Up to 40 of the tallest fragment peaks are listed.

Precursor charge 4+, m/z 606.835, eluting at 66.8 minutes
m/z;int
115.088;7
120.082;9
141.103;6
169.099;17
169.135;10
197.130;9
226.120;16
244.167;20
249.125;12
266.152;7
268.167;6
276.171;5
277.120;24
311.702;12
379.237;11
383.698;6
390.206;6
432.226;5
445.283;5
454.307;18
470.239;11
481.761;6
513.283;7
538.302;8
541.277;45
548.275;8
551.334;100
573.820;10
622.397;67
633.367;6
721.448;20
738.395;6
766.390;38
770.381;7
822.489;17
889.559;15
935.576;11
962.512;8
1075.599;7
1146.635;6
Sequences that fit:
* RSPEAPQPVIAMEEPAVPAPLPK, probability 99%
Mods: none
Bonds covered: 11 of 22
Protein: Hematopoietic lineage cell-specific protein (HCLS1, P14317)
Protein positions: 274-296
Taxon: Homo sapiens
Neutral mass: 2423.311 Da
Residues the ladder does not order: R1-E4, P6-Q7, M12-E14, P15-V17, P18-A19, P20-L21, P22-K23
Fragment annotation: 244.17 = y2, 454.31 = y4, 622.40 = y6, 311.70 = y6^2, 889.56 = y9, 445.28 = y9^2, 470.24 = b4, 541.28 = b5, 766.39 = b7, 383.70 = b7^2, 432.23 = b8^2, 962.51 = b9, 481.76 = b9^2, 1075.60 = b10, 538.30 = b10^2, 1146.64 = b11, 573.82 = b11^2, 513.28 = a5, 738.40 = a7, 141.10 = internal AP-CO, 169.10 = internal AP, 169.14 = internal PV-CO, 197.13 = internal PV, 226.12 = internal PQ, 266.15 = internal PAP, 268.17 = internal PAV, 379.24 = internal PAPL

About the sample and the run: Species sampled: Homo sapiens. The proteins underwent trypsin digestion. Fragmented using HCD.